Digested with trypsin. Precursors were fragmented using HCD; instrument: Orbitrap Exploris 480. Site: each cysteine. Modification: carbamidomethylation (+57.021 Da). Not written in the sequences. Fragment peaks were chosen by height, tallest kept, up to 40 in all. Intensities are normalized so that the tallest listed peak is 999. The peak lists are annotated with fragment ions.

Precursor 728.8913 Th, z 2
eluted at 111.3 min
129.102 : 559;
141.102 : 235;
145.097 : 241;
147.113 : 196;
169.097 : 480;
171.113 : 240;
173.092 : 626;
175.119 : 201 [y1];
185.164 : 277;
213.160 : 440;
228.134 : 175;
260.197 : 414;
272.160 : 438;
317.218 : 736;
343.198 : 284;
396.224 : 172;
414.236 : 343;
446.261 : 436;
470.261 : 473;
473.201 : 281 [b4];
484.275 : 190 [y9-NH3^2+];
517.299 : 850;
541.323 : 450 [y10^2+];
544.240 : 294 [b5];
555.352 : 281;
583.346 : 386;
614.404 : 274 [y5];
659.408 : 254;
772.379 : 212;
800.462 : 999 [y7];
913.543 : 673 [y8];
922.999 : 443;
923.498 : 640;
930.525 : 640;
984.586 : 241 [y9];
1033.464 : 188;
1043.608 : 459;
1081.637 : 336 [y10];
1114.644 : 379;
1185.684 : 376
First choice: [Gln->pyro-Glu]-QYTPALADLNIVR
How sure: 0.99
Alternatives: none
Modifications: cyclisation to pyroglutamate on the N-terminus
Calculated mass: 1455.7722 Da
Share of listed intensity explained: 25%
Backbone bonds with an ion: 6 of 12
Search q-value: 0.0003
Order taken from the database: Q1-T3, A7-D8, L9-V12
Probable co-eluting peptide: TAVAAIEAAGGSVVKL/2 at m/z 728.92, with 173.092 (b2); 260.197 (y2); 272.160 (b3); 343.198 (b4); 414.236 (b5); 659.408 (y7); 930.525 (y10); 1043.608 (y11); 1114.644 (y12); 1185.684 (y13)